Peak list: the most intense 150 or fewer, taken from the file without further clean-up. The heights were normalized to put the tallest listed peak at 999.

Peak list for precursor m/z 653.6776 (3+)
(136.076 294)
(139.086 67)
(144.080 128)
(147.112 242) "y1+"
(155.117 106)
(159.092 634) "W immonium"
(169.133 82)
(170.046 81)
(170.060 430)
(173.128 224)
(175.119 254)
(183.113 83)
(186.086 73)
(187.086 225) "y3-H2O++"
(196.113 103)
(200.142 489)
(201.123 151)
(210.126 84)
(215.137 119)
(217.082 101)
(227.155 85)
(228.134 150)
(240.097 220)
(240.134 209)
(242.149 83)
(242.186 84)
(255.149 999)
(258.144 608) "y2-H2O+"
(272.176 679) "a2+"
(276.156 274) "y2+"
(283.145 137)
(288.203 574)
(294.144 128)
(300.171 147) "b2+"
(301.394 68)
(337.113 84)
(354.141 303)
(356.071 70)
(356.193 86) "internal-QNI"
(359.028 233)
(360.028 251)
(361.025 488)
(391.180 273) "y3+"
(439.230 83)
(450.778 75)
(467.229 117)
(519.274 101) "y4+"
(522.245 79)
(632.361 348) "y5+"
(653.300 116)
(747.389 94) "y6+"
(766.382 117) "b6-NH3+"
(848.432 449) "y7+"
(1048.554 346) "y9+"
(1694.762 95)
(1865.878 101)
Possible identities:
  WLQQNIQSLTDLKDEK | 0.99
Modifications: none | Formula: C86H139N23O29 | Precursor error: +0.0 ppm | Share of listed intensity explained: 38% | Order not shown by the fragments: W1-L2, Q3-Q7, S8-L9

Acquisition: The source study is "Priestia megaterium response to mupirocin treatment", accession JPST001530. Species sampled: Priestia megaterium NBRC 15308 = ATCC 14581. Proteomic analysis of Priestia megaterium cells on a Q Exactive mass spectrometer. For digestion, trypsin was used. The instrument used was Q Exactive.